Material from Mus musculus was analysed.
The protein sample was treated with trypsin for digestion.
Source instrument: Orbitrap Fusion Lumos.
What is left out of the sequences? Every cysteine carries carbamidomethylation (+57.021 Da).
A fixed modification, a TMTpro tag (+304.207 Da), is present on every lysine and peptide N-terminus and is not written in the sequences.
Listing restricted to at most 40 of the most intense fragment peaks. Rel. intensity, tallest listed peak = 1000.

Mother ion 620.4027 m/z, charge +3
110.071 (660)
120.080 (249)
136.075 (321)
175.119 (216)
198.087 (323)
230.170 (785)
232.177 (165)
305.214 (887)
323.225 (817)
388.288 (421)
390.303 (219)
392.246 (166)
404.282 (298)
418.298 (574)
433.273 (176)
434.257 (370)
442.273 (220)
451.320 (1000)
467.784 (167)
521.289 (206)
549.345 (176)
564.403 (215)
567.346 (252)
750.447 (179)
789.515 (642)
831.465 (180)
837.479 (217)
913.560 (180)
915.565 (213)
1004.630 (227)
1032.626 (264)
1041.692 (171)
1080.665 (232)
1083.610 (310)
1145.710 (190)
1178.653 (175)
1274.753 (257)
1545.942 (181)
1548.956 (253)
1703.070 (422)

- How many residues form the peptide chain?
  Length: 8 residues.

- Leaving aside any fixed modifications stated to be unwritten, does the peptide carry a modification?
  No, none.

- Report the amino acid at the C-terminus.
  K (lysine).

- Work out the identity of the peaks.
  y1 = 451.320, y2 = 564.403, y4 = 789.515, b1 = 418.298, a1 = 390.303, internal GYKP = 750.447, imm. Y = 136.075, cleaved tag = 305.214

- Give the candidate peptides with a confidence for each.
  IGYKPQLK [near certain]

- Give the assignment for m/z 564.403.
  That peak, m/z 564.403, is y2: the last 2 residues (LK), charge 1+.